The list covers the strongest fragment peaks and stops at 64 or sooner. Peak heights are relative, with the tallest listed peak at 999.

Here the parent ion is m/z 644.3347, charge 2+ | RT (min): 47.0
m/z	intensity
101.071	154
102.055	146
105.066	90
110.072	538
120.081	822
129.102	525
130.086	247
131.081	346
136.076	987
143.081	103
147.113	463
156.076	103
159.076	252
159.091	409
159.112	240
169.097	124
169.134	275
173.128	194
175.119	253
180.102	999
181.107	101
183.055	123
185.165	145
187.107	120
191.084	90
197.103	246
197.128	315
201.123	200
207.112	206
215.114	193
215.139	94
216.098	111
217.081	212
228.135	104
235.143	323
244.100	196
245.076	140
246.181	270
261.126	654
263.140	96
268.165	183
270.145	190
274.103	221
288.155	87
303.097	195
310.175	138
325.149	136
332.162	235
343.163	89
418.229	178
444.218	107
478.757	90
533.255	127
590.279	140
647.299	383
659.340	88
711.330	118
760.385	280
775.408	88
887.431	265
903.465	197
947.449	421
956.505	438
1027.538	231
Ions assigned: b_2 = 261.126 | y_1-H2O = 129.102 | y_1 = 147.113 | y_10 = 956.505 | y_7 = 647.299 | b_2-CH4SO = 197.128 | y_8 = 760.385 | y_2 = 246.181 | y_1-NH3 = 130.086 | b_3 = 332.162 | y_11 = 1027.538 | b_3-CH4SO = 268.165 | y_4 = 418.229 | y_6 = 590.279 | y_5 = 533.255 | internal-LGG = 228.135 | y_10^2+ = 478.757 | internal-LGGN(deam) = 343.163
Best candidate: LM(ox)APVLGGN(deam)GDVK [almost certain, 99%]
Modifications: oxidation on M2 and deamidation on N9; Calculated monoisotopic mass: 1286.6540 Da; Share of listed intensity explained: 31%; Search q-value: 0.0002; Observed mass: 1286.655 Da

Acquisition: The sample is from Drosophila melanogaster. Protein digestion was performed with trypsin. Mass spectrometer: Q Exactive. Fragmentation method: HCD.